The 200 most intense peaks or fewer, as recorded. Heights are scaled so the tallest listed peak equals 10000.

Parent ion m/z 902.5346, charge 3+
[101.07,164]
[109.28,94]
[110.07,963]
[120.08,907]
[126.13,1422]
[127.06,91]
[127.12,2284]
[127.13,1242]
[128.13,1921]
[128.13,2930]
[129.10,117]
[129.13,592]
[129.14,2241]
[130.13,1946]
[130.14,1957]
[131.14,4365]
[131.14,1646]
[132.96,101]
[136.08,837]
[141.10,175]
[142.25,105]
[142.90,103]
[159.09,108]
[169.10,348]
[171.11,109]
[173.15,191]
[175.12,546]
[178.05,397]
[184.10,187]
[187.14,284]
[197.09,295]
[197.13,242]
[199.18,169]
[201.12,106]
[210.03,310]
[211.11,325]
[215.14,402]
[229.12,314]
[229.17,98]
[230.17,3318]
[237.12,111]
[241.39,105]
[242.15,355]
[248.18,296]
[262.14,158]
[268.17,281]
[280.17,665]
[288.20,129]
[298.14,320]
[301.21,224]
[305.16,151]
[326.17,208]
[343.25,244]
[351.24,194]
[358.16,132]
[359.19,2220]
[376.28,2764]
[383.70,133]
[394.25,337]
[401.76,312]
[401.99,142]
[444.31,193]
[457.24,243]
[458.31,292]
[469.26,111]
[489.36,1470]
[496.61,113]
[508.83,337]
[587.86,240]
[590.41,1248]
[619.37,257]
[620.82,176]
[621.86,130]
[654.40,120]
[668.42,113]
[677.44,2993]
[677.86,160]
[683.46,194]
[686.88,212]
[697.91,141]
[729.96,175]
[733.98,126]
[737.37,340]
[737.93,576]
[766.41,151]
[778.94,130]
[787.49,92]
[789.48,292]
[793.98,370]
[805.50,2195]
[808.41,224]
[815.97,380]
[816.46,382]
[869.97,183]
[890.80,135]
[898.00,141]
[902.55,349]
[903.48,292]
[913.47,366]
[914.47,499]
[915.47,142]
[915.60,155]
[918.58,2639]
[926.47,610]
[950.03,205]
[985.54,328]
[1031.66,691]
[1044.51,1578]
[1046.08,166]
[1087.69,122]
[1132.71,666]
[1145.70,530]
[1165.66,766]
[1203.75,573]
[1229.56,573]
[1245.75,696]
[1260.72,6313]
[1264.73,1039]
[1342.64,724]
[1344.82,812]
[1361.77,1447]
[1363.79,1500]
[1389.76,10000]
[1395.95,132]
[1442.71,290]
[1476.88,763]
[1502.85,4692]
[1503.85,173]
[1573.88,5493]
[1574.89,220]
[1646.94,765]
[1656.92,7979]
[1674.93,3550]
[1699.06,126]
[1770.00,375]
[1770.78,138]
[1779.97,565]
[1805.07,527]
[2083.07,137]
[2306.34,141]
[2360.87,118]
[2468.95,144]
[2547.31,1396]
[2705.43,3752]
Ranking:
  (tmt)-NK(tmt)TLTEDEIATILQSTLK(tmt) (prob. 0.99)
PTMs: a TMT 6/10/11-plex tag on the N-terminus, a TMT 6/10/11-plex tag on K2 and a TMT 6/10/11-plex tag on K18; Formula: C111[13C]12H212N25[15N]3O38; Matched intensity: 71%; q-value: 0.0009; From protein: Serine/threonine-protein kinase 4 (STK4, Q13043); Taxon: Homo sapiens; Precursor neutral mass: 2704.582 Da; Order taken from the database: N1-K2
Peak labels: 101.07: immonium Q, 126.13: reporter ion, 127.12: reporter ion, 127.13: reporter ion, 128.13: reporter ion, 128.13: reporter ion, 129.13: reporter ion, 129.14: reporter ion, 130.13: reporter ion, 130.14: reporter ion, 131.14: reporter ion, 131.14: reporter ion, 187.14: TL-CO internal, 197.13: TL-H2O internal, 215.14: TL internal, 230.17: intact tag, 242.15: LQ internal, 351.24: b2++, 358.16: DEI internal, 376.28: y1+, 394.25: y5-H2O++, 401.76: b3++, 458.31: b4++, 489.36: y2+, 508.83: b5++, 590.41: y3+, 621.86: b7-H2O++, 677.44: y4+, 683.46: b2-H2O+, 787.49: y5-H2O+, 805.50: y5+, 915.60: b4+, 918.58: y6+, 1031.66: y7+, 1132.71: y8+, 1145.70: b6+, 1165.66: b17++, 1203.75: y9+, 1260.72: b7+, 1361.77: a8+, 1389.76: b8+, 1502.85: b9+, 1503.85: b9+ 13C, 1573.88: b10+, 1574.89: b10+ 13C, 1646.94: a11+, 1656.92: b11-H2O+, 1674.93: b11+, 1770.00: b12-H2O+

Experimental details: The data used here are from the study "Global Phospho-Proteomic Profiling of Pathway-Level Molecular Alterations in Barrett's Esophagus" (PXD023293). The sample analysed here came from Homo sapiens. Recorded for this sample: material: esophageal biopsy; multiplexed: Barrett's esophagus, paired adjacent normal and non-Barrett's control biopsies. Protease for the digest: trypsin. Note that the instrument was Q Exactive HF-X. Where isotope peaks gave a fragment's charge, it was converted to its singly charged m/z.